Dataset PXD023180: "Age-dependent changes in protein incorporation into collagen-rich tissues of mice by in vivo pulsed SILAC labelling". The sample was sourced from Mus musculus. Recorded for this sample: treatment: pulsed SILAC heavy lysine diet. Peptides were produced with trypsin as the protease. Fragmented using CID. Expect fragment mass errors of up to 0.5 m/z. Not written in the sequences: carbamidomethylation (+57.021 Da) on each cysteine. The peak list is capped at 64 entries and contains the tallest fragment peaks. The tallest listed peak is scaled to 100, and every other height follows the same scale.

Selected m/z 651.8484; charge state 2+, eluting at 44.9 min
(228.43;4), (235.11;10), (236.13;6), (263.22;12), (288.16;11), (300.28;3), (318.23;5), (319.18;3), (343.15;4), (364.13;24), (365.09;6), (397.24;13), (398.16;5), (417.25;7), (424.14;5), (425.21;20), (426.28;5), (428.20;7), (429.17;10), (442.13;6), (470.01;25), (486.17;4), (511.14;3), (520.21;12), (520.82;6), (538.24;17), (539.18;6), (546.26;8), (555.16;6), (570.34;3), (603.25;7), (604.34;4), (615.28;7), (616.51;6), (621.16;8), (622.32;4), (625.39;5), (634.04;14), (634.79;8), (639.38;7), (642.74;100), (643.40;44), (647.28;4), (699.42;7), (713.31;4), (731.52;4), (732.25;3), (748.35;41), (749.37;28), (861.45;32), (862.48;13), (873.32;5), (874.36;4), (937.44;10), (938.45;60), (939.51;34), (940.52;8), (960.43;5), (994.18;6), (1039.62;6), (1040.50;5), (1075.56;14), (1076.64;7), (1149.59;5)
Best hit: QVDVLTTEQ[Deamidated]LR
Confidence in the match: 99%
Modifications: deamidation on Q9
Formula: C55H95N15O21
Calculated monoisotopic mass: 1301.6827 Da
Error: -0.3 ppm
Intensity explained: 40%
Precursor neutral mass: 1301.682 Da
Order not shown by the fragments: Q1-V2, L10-R11
Annotated peaks: 288.16 = y(2), 343.15 = b(3), 417.25 = y(3), 424.14 = b(4)-H2O, 425.21 = b(4)-NH3, 426.28 = b(4)-NH3 M+1, 442.13 = b(4), 538.24 = b(5)-NH3 or y(9)²⁺, 546.26 = y(4), 555.16 = b(5), 639.38 = b(6)-NH3, 642.74 = p-H2O²⁺, 647.28 = y(5), 748.35 = y(6), 861.45 = y(7), 862.48 = y(7) M+1, 960.43 = y(8), 1075.56 = y(9), 1076.64 = y(9) M+1